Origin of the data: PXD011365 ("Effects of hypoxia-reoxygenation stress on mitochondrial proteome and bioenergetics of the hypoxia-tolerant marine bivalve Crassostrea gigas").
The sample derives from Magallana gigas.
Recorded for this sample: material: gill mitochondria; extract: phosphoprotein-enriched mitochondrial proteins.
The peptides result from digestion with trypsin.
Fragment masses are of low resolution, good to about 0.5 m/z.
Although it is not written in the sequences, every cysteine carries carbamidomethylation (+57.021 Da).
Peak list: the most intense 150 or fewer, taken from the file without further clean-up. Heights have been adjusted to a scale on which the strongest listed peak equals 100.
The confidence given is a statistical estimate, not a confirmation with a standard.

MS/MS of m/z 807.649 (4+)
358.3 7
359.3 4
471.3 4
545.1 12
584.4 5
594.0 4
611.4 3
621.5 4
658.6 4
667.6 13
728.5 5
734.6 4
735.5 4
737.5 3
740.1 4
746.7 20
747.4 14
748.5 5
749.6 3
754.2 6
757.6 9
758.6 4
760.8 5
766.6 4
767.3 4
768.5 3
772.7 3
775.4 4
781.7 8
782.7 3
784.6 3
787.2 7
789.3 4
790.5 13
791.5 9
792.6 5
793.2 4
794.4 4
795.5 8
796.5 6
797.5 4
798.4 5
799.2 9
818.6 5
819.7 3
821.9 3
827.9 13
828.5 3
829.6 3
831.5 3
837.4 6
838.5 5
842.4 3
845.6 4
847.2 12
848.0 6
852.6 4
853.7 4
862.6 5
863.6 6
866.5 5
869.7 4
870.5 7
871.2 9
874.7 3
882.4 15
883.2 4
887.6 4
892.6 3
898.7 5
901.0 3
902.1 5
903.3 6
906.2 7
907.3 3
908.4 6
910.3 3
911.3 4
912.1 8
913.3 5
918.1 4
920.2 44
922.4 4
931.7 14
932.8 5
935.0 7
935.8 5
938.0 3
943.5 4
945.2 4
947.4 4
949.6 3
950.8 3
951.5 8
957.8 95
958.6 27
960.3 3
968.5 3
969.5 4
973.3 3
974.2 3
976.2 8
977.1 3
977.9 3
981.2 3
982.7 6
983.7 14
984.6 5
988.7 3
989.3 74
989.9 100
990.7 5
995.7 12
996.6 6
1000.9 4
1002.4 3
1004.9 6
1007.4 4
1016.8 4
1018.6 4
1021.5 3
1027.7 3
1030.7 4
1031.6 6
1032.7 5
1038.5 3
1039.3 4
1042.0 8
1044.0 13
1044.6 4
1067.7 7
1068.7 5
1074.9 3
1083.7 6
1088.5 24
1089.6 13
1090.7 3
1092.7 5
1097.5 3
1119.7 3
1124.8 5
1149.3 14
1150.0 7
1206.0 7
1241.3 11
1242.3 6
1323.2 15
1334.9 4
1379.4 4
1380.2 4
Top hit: VYYSKGPEDEDGDYIVDHTIIAYLLNPK
Probability correct: 99%
Modified residues: none
Formula: C148H219N33O48
Explained intensity: 27%
Precursor neutral mass: 3226.567 Da
Residues the ladder does not order: V1-Y2, Y3-P7, E8-T19, I21-A22, P27-K28
Fragment ions: 471.3 -> y4, 584.4 -> y5, 795.5 -> b7, 827.9 -> b22(3+), 882.4 -> b23(3+), 920.2 -> b24(3+), 931.7 -> y8, 932.8 -> y8 M+1, 957.8 -> b25(3+), 989.3 -> y26(3+), 995.7 -> b26(3+), 1044.6 -> y9, 1149.3 -> b20(2+), 1241.3 -> b22(2+)